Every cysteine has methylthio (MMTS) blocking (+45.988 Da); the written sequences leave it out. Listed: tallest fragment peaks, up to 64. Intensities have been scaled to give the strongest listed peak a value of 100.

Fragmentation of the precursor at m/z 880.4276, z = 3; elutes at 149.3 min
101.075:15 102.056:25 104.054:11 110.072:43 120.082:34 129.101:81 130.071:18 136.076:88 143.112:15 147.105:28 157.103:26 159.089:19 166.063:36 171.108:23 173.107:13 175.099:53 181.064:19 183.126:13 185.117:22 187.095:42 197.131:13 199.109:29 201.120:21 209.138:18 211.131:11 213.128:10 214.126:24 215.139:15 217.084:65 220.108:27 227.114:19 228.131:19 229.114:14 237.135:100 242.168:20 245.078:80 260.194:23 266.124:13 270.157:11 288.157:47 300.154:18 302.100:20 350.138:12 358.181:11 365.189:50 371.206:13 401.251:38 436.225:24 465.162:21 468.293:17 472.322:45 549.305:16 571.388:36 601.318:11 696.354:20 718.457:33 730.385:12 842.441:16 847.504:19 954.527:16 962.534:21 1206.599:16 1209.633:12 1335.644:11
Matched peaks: y4 = 472.322, y5 = 571.388, y6 = 718.457, y7 = 847.504, y8 = 962.534, y10 = 1206.599, y11 = 1335.644, b2 = 245.078, b4 = 465.162, a2 = 217.084, internal GED = 302.100, internal EYG = 350.138, imm. E = 102.056, imm. F = 120.082, imm. Y = 136.076
Sequence: DEYGEDILKQLEDEDEFVALLR
ID confidence: 0.90
Other contenders: -
Calculated mass: 2638.2650 Da; Mass error: -1.5 ppm; Intensity explained: 31%; Bonds covered: 9 of 21; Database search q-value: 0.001; Measured neutral mass: 2638.261 Da

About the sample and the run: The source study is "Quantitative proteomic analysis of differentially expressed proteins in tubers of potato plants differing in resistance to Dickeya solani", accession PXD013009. Organism: Solanum tuberosum. The sample: material: tuber tissue. Protein digestion was performed with trypsin. The mass spectrometer used for acquisition was Q Exactive.